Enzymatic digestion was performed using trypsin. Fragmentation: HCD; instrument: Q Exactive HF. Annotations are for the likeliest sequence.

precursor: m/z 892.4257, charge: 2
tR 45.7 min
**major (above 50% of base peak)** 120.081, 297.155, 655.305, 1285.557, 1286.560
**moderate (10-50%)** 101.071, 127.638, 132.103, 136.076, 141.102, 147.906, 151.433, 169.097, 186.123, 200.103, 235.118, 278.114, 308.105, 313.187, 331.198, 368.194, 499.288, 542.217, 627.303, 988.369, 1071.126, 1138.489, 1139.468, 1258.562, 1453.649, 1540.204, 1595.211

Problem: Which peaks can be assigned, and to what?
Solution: 297.155 [PAQ internal] | 655.305 [b_5+] | 1286.560 [b_10+ isotope] | 120.081 [F immonium] | 1285.557 [b_10+] | 101.071 [Q immonium] | 627.303 [a_5+] | 499.288 [y_5+] | 542.217 [b_4+] | 1138.489 [b_9+] | 313.187 [y_3-H2O+] | 331.198 [y_3+] | 368.194 [PAQA internal] | 1453.649 [b_12+] | 308.105 [b_2+] | 132.103 [y_1+]

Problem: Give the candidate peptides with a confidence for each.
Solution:
  FC[Carbamidomethyl]PHIPQEEFPAQAL - 0.99

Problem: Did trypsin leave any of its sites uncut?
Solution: Missed cleavages: none.

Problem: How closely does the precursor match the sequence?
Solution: The theoretical m/z is 892.4272, which gives an error of -1.7 ppm.

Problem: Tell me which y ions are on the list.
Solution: y1, y3 and y5.